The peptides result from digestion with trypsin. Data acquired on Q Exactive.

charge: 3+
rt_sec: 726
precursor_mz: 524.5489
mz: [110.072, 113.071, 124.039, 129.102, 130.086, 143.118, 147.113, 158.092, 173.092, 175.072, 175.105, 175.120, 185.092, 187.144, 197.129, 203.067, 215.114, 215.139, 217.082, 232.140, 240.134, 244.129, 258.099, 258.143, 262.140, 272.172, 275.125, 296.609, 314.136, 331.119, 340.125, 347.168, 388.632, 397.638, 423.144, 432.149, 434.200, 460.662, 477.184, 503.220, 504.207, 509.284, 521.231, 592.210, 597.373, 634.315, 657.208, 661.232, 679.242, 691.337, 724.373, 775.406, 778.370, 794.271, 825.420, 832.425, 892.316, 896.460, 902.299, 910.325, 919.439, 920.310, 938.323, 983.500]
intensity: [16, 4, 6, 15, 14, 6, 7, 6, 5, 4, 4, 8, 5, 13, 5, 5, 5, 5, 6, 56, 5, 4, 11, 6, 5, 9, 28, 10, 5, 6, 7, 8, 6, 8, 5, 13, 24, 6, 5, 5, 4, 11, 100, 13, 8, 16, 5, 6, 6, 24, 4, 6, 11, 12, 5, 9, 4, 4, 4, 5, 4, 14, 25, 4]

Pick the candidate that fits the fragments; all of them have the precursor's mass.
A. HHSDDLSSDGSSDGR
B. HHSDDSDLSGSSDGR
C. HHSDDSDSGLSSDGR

C, which is HHSDDSDSGLSSDGR. A count of matched b and y ions gives 9 for A, 14 for B and 17 for C.

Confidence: confident, 99%
Peak identities: 110.072 -> Imm-H | 158.092 -> y1-NH3 | 175.072 -> int SS | 175.120 -> y1 | 203.067 -> int SD | 215.114 -> y2-NH3 | 232.140 -> y2 | 240.134 -> int SGL-H2O | 258.143 -> int SGL | 275.125 -> b2 | 296.609 -> b5++ | 331.119 -> b6-H2O++ | 340.125 -> b6++ | 347.168 -> y3 | 388.632 -> b7-H2O++ | 397.638 -> b7++ | 432.149 -> b8-H2O++ | 434.200 -> y4 | 460.662 -> b9-H2O++ | 477.184 -> b4 | 503.220 -> y5-H2O | 504.207 -> y5-NH3 | 521.231 -> y5 | 592.210 -> b5 | 634.315 -> y6 | 661.232 -> b6-H2O | 679.242 -> b6 | 691.337 -> y7 | 778.370 -> y8 | 794.271 -> b7 | 910.325 -> a9 | 920.310 -> b9-H2O | 938.323 -> b9